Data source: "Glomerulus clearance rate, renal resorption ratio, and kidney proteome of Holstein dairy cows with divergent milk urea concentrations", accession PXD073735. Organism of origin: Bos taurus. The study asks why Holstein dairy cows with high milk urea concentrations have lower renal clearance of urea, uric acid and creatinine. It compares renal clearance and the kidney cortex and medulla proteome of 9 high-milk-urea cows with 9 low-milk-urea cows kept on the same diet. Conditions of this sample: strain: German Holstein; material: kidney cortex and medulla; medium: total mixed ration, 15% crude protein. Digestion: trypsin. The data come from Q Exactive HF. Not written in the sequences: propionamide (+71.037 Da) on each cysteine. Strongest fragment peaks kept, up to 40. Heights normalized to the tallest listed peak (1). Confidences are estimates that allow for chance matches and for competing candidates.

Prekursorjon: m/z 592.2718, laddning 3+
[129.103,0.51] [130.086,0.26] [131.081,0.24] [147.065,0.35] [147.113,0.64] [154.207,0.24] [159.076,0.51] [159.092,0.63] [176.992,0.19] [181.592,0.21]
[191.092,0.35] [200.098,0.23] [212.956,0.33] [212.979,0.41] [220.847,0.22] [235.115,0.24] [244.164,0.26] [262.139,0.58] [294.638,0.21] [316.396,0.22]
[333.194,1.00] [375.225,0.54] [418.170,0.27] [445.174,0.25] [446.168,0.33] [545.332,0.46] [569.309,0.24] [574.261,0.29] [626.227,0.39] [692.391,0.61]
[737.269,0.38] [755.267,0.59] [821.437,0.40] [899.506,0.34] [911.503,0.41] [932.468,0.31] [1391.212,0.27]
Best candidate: YMSPM(ox)EAQEFGILDK
Est. probability: 50%
Alternatives: YM(ox)SPMEAQEFGILDK (50%)
Measured neutral mass: 1773.794 Da
Interpreted peaks, assuming the first:
| m/z | ion |
|---|---|
| 147.113 | y1 |
| 262.139 | y2 |
| 375.225 | y3 |
| 545.332 | y5 |
| 692.391 | y6 |
| 821.437 | y7 |
| 626.227 | b5 |
| 755.267 | b6 |
| 129.103 | y1-H2O |
| 130.086 | y1-NH3 |
| 932.468 | y8-NH3 |
| 737.269 | b6-H2O |
| 445.174 | internal PM(ox)EA |